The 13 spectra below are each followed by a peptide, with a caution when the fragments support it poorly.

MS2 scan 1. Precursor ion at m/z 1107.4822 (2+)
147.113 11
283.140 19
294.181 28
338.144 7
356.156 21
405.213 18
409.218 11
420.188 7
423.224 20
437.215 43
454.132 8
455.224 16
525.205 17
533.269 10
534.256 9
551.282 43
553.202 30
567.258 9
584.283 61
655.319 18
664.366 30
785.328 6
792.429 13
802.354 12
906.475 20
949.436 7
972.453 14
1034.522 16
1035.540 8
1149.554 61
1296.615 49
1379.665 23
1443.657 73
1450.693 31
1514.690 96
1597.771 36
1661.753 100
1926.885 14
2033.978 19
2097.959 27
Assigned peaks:
  147.113 y1
  294.181 y2
  356.156 b4-H3PO4
  405.213 y3-H2O
  423.224 y3
  454.132 b4
  455.224 b5-H3PO4
  525.205 a5
  533.269 y4-H2O
  534.256 y4-NH3
  551.282 y4
  553.202 b5
  664.366 y5
  792.429 y6
  906.475 y7
  972.453 y16-H3PO4^2
  1034.522 y8
  1149.554 y9
  1296.615 y10
  1379.665 y11-CH4SO
  1443.657 y11
  1450.693 y12-CH4SO
  1514.690 y12
  1597.771 y13-CH4SO
  1661.753 y13
Proposed sequence: ATS[Phospho]NVFAM[Oxidation]FDQNQIQEFK
How sure: probable, 85%
Could also be: AT[Phospho]SNVFAM[Oxidation]FDQNQIQEFK (outside chance, 10%)
Too few site-determining ions to place the modification firmly.
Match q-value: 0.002; Protein's organism: Exaiptasia diaphana

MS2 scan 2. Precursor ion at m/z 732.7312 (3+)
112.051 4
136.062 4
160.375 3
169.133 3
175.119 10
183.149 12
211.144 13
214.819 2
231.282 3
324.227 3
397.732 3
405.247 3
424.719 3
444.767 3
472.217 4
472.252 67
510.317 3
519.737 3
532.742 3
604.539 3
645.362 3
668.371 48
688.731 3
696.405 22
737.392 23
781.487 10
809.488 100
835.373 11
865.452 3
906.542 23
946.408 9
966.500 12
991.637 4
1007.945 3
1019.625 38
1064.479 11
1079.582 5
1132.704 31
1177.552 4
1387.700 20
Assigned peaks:
  175.119 y1
  183.149 int(LP-CO)
  211.144 int(LP)
  324.227 int(IPI)
  405.247 b7^2
  444.767 b8-H2O^2
  472.252 y4
  510.317 b9^2
  532.742 y9^2
  645.362 y12-H3PO4^2
  668.371 y6
  696.405 b6
  737.392 y7-H3PO4
  809.488 b7
  835.373 y7
  865.452 y8-H3PO4
  906.542 b8
  946.408 y8-NH3
  966.500 y9-H3PO4
  991.637 a9
  1019.625 b9
  1064.479 y9
  1079.582 y10-H3PO4
  1132.704 b10
  1177.552 y10
  1387.700 y12
Proposed sequence: ETRLPVIPILTQS[Phospho]PVPAER
How sure: secure, 99%
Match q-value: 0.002

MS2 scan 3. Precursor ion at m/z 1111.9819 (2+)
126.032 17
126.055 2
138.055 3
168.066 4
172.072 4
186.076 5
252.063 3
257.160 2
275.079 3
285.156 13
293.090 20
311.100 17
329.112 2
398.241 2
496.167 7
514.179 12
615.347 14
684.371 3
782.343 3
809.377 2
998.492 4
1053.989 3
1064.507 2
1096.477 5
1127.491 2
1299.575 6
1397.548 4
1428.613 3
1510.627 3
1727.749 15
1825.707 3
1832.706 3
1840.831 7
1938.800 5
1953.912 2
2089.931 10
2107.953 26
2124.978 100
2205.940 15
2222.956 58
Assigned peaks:
  172.072 b2
  257.160 a3
  285.156 b3
  398.241 b4
  615.347 y5
  684.371 y6-H3PO4
  782.343 y6
  809.377 b8-NH3
  998.492 y9-H3PO4
  1096.477 y9
  1127.491 b11
  1299.575 y12-H3PO4
  1397.548 y12
  1428.613 y13-H3PO4
  1510.627 b15-H3PO4
  1727.749 y16-H3PO4
  1825.707 y16
  1840.831 y17-H3PO4
  1938.800 y17
  1953.912 y18-H3PO4
  2222.956 precursor
Proposed sequence: GNLLGNQEGEDNAES[Phospho]PKQDK
How sure: probable, 90%
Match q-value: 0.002; Protein's organism: Exaiptasia diaphana

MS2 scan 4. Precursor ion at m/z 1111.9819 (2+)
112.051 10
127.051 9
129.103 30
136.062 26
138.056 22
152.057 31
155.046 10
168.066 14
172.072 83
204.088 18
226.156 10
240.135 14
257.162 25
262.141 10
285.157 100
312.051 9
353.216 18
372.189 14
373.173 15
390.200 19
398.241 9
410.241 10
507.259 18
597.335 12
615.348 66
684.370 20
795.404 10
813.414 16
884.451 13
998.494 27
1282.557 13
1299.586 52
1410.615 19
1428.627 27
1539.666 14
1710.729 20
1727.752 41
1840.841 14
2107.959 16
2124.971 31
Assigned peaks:
  129.103 y1-H2O
  155.046 b2-NH3
  172.072 b2
  226.156 int(PK)
  257.162 a3
  262.141 y2
  285.157 b3
  372.189 y3-H2O
  373.173 y3-NH3
  390.200 y3
  398.241 b4
  597.335 y5-H2O
  615.348 y5
  684.370 y6-H3PO4
  813.414 y7-H3PO4
  884.451 y8-H3PO4
  998.494 y9-H3PO4
  1299.586 y12-H3PO4
  1428.627 y13-H3PO4
  1727.752 y16-H3PO4
  1840.841 y17-H3PO4
Proposed sequence: GNLLGNQEGEDNAES[Phospho]PKQDK
How sure: secure, 99%
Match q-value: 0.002; Protein's organism: Exaiptasia diaphana

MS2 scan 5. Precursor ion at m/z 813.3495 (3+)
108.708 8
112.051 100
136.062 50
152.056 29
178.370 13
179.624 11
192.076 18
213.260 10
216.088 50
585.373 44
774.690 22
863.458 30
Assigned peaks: no assignments
Proposed sequence: no reliable match

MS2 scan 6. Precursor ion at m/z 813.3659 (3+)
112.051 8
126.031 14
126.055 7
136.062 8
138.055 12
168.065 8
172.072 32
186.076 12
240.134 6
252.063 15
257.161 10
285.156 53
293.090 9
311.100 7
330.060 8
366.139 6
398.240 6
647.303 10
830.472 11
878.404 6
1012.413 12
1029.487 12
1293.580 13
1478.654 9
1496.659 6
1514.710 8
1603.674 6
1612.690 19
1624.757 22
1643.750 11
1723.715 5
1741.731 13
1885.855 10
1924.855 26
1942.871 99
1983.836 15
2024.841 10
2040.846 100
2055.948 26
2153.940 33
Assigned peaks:
  172.072 b2
  257.161 a3
  285.156 b3
  398.240 b4
  647.303 y11-H2O^2
  830.472 y7
  1012.413 y18-NH3^2
  1293.580 y11-H2O
  1514.710 y14-H3PO4
  1612.690 y14
  1643.750 y15-H3PO4
  1723.715 y15-H2O
  1741.731 y15
  1885.855 y17-H3PO4
  1942.871 y18-H3PO4
  1983.836 y17
  2040.846 y18
  2055.948 y19-H3PO4
  2153.940 y19
Proposed sequence: GNLLGNQEGEDNAES[Phospho]PKQDKSK
How sure: probable, 90%
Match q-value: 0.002; Protein's organism: Exaiptasia diaphana

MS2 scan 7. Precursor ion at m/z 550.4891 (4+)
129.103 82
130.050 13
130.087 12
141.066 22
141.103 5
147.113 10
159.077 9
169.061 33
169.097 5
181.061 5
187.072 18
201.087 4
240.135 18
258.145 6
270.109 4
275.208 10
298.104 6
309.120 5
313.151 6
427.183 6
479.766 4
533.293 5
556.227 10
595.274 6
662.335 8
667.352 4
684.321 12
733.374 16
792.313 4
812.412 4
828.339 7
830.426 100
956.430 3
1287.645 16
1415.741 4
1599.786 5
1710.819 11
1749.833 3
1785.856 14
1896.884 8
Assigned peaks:
  129.103 y1-H2O
  130.087 y1-NH3
  141.103 int(PA-CO)
  147.113 y1
  159.077 a2
  169.061 b2-H2O
  169.097 int(PA)
  187.072 b2
  201.087 int(AE)
  258.145 y4-H2O^2
  275.208 y2
  298.104 b3-H2O
  427.183 int(PAEE)
  479.766 y8^2
  533.293 y4
  556.227 b15^3
  662.335 y5
  684.321 int(PAEEEK)
  733.374 y6
  812.412 y7-H2O
  830.426 y7
  1287.645 y11
  1415.741 y12
  1599.786 y14-H3PO4
  1785.856 y16-H3PO4
Proposed sequence: EGEGES[Phospho]DKAEEKPAEEEKK
How sure: secure, 99%
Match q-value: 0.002; Protein's organism: Exaiptasia diaphana

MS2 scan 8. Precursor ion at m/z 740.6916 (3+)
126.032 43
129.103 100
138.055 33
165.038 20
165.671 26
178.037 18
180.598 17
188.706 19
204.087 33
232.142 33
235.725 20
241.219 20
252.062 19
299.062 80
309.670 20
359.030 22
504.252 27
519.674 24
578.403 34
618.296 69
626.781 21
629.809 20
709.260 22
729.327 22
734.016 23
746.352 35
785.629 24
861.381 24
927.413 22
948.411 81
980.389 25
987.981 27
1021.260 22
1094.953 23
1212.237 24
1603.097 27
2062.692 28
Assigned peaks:
  232.142 y2
  504.252 y5
  618.296 y6
  729.327 y7-NH3
  746.352 y7
  861.381 y8
  948.411 y9
Proposed sequence: LKQQGSLNGTSGTSDQNSGQGR
How sure: probable, 90%
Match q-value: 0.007; Protein's organism: Exaiptasia diaphana

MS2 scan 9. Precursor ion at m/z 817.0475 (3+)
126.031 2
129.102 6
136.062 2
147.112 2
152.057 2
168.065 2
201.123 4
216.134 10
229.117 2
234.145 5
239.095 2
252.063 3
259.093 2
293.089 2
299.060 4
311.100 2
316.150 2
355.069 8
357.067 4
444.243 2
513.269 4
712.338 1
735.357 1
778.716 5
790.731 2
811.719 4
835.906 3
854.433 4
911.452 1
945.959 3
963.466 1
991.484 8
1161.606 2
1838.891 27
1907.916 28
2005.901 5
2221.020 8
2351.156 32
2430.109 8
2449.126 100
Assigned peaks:
  129.102 y1-H2O
  147.112 y1
  201.123 a2
  216.134 y2-H2O
  229.117 b2
  234.145 y2
  316.150 b3
  444.243 b4
  513.269 b5-H3PO4
  735.357 y6-H2O
  835.906 y15^2
  854.433 y7
  911.452 y17-NH3^2
  991.484 y8
  1161.606 y10
  1838.891 y17
  1907.916 y18-H3PO4
  2005.901 y18
  2221.020 y20
  2449.126 precursor
Proposed sequence: DISKS[Phospho]PASSTSFGLHTDQYLSK
How sure: probable, 85%
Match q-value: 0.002; Protein's organism: Exaiptasia diaphana

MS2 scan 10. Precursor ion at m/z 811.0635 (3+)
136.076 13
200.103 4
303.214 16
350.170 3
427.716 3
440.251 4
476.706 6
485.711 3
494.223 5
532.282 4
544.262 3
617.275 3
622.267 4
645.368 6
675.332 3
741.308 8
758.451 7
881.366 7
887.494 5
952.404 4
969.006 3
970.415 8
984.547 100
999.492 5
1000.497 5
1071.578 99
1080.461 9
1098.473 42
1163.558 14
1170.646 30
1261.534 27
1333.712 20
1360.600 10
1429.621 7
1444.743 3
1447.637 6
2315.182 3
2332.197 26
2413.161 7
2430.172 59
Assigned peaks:
  136.076 Y immonium
  200.103 int(AQ)
  303.214 y2
  350.170 int(YVS)
  476.706 b9-H2O^2
  485.711 b9^2
  532.282 y4
  544.262 b5-H3PO4
  622.267 b11-H2O^2
  645.368 y5
  675.332 b13-H3PO4^2
  741.308 b6
  758.451 y6
  881.366 b8-H2O
  887.494 y7
  952.404 b9-H2O
  969.006 y17^2
  970.415 b9
  984.547 y8
  1000.497 b10-H3PO4
  1071.578 y9
  1080.461 b10-H2O
  1098.473 b10
  1163.558 b11-H3PO4
  1170.646 y10
  1261.534 b11
  1333.712 y11
  1360.600 b12
  1429.621 b13-H2O
  1444.743 y12-NH3
  1447.637 b13
Proposed sequence: GRNS[Phospho]FVGTAQYVSPELLNDKR
How sure: secure, 99%
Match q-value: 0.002; Protein's organism: Exaiptasia diaphana

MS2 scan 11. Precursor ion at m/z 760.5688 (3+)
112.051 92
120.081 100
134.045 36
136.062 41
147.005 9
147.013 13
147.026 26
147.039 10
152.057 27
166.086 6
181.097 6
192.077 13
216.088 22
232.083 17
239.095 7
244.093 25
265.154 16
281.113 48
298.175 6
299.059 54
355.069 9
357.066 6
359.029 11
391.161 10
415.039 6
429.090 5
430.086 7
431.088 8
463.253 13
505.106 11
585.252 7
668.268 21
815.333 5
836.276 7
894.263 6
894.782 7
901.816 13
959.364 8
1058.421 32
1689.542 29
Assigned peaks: no assignments
Proposed sequence: none found

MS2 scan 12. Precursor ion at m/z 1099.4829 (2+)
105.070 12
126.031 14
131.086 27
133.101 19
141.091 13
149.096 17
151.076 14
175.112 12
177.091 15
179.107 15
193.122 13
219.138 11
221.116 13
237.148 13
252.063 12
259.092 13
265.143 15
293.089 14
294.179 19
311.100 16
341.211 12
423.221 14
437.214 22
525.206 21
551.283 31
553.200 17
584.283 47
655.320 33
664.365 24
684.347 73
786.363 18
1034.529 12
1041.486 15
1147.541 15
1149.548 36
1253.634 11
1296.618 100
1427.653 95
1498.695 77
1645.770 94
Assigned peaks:
  294.179 y2
  423.221 y3
  525.206 a5
  551.283 y4
  553.200 b5
  664.365 y5
  1034.529 y8
  1149.548 y9
  1296.618 y10
  1427.653 y11
  1498.695 y12
  1645.770 y13
Proposed sequence: ATS[Phospho]NVFAMFDQNQIQEFK
How sure: favoured, 65%
Could also be: AT[Phospho]SNVFAMFDQNQIQEFK (outside chance, 30%)
Too few site-determining ions to place the modification firmly.
Protein's organism: Exaiptasia diaphana

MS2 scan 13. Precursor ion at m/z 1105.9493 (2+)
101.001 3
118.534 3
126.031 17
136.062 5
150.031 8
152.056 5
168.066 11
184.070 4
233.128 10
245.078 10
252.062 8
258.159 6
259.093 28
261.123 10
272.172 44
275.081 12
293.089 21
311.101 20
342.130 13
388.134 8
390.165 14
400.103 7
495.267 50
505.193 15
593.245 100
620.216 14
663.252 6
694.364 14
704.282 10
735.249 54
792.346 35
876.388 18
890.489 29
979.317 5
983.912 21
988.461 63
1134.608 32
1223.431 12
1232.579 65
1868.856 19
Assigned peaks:
  233.128 int(PY-CO)
  245.078 b2
  261.123 int(PY)
  272.172 y2
  342.130 b3
  390.165 int(EPY)
  495.267 y5-H3PO4
  505.193 b4
  593.245 y5
  620.216 int(PYEDD)
  694.364 y7-H3PO4
  704.282 y6-NH3
  735.249 int(PYEDDD)
  792.346 y7
  890.489 y9-H3PO4
  979.317 b8
  983.912 y17^2
  988.461 y9
  1134.608 y11-H3PO4
  1223.431 b10
  1232.579 y11
  1868.856 y17-H3PO4
Proposed sequence: DEPYEDDDPFPVAQPGS[Phospho]PR
How sure: probable, 90%
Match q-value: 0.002; Protein's organism: Exaiptasia diaphana

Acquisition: The sample under study is from Exaiptasia diaphana. The digest was prepared with trypsin. The peak lists were processed by MaxQuant, which moves fragments of known charge to their 1+ m/z.